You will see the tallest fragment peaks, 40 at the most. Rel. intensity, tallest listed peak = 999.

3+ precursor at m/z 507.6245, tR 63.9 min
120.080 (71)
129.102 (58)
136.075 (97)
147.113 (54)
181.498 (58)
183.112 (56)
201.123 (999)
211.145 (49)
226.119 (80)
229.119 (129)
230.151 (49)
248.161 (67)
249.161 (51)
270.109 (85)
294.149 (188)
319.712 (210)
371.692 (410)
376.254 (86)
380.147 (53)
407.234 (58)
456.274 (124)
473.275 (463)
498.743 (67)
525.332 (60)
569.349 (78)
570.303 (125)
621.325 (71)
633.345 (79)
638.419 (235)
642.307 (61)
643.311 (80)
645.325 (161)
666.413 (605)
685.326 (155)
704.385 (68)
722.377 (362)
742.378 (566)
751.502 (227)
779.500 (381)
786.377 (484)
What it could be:
#1 LWRPILPGDPQTK (very high)
Modified residues: none; Precursor mass error: +0.4 ppm; Observed mass: 1519.852 Da; Order not fixed by the main ion series: L1-R3, P4-I5, G8-D9, P10-Q11
Fragment ions: 129.102 = y1-18; 147.113 = y1; 211.145 = internal PI; 226.119 = internal PQ; 230.151 = y2-18; 248.161 = y2; 270.109 = internal PGD; 371.692 = y7^2+; 456.274 = b3; 473.275 = y4; 638.419 = a5; 645.325 = y6; 666.413 = b5; 742.378 = y7; 751.502 = a6; 779.500 = b6

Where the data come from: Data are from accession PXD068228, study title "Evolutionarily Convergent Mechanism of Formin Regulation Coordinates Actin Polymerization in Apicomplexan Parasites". Organism: Toxoplasma gondii ME49. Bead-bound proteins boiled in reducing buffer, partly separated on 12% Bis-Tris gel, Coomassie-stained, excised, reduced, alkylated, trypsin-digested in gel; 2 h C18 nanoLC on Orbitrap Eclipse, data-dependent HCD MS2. The sample: strain: ME49; extract: in-gel tryptic digest. Proteins were digested with trypsin. The spectra were recorded on Orbitrap Eclipse.